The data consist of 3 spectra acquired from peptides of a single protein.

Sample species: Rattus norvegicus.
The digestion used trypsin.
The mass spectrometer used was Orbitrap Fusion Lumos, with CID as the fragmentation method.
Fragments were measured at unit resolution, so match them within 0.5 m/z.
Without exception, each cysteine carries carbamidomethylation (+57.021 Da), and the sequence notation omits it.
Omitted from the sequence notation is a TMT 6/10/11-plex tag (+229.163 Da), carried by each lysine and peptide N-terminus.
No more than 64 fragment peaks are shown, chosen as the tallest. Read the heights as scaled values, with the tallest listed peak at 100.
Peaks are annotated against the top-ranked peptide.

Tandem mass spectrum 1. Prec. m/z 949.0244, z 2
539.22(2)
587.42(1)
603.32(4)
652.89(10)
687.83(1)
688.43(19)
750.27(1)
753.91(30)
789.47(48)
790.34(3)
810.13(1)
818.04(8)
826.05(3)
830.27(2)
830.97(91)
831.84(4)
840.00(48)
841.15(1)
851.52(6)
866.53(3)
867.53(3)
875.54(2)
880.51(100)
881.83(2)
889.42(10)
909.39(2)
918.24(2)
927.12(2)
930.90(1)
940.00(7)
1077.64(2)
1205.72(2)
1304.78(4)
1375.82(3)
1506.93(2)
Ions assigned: b6++ 603.32, b7++ 652.89, b8++ 688.43, b9++ 753.91, b10++ 789.47, b11-H2O++ 830.97, b11++ 840.00, b3 851.52, b12-H2O++ 880.51, b12++ 889.42, prec-H2O++ 940.00, b5 1077.64, b6 1205.72, b7 1304.78, b8 1375.82, b9 1506.93
Suggested sequence: KYTPEQVAMATVT
Match probability: 0.99

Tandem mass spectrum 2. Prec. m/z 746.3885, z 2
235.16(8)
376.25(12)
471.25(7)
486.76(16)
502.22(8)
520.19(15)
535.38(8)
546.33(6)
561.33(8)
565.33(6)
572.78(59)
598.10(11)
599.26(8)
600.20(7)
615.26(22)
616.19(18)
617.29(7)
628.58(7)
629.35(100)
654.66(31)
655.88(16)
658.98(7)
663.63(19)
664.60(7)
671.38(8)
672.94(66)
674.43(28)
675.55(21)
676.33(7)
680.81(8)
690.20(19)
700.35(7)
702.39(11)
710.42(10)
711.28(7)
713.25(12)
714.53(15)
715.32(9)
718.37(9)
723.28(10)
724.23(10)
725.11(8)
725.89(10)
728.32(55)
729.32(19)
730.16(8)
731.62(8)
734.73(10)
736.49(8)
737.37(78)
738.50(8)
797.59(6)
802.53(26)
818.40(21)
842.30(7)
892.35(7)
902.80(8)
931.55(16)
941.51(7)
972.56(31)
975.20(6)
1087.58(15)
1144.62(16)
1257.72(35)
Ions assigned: y2 235.16, y5-H2O 502.22, y5 520.19, b3 561.33, y6-H2O 615.26, b4 674.43, y7 690.20, prec-H2O++ 737.37, b5 802.53, y8 818.40, y9 931.55, b7 972.56, b8 1087.58, b9 1144.62, b10 1257.72
Suggested sequence: ETTIQGLDGLSE
Match probability: 0.99

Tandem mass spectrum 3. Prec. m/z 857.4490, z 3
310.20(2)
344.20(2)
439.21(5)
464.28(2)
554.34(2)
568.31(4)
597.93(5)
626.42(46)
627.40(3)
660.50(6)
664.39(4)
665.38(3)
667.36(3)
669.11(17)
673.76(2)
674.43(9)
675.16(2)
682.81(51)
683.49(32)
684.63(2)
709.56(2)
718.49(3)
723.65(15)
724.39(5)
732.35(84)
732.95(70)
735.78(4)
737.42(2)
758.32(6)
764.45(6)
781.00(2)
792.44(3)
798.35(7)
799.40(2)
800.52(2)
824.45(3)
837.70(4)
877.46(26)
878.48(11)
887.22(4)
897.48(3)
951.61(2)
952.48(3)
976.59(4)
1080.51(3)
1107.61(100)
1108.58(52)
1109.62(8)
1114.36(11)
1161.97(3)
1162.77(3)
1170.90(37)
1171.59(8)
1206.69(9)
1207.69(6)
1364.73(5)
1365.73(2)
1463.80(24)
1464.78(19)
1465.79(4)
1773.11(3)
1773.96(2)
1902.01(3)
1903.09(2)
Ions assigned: y3 344.20, b2 464.28, b9++ 626.42, b4 664.39, b10++ 682.81, b11-H2O++ 723.65, b11++ 732.35, b12++ 781.00, y7 798.35, y7 isotope 799.40, b5 824.45, b13++ 837.70, b14++ 887.22, y8 897.48, b6 952.48, b7 1080.51, y10 1107.61, y10 isotope 1108.58, b18++ 1114.36, b19++ 1170.90, y11 1206.69, y11 isotope 1207.69, b10 1364.73, b10 isotope 1365.73, b11 1463.80, b11 isotope 1464.78, b14 1773.11, b14 isotope 1773.96, b15 1902.01, b15 isotope 1903.09
Suggested sequence: YASICQQNGLVPIVEPEVLPD
Match probability: 0.99

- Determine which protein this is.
  Fructose-bisphosphate aldolase B (Aldob, P00884).

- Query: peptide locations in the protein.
  ETTIQGLDGLSE (122-133), YASICQQNGLVPIVEPEVLPD (174-194), KYTPEQVAMATVT (243-255).

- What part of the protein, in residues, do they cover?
  Of 364 residues, they cover 46 (13%).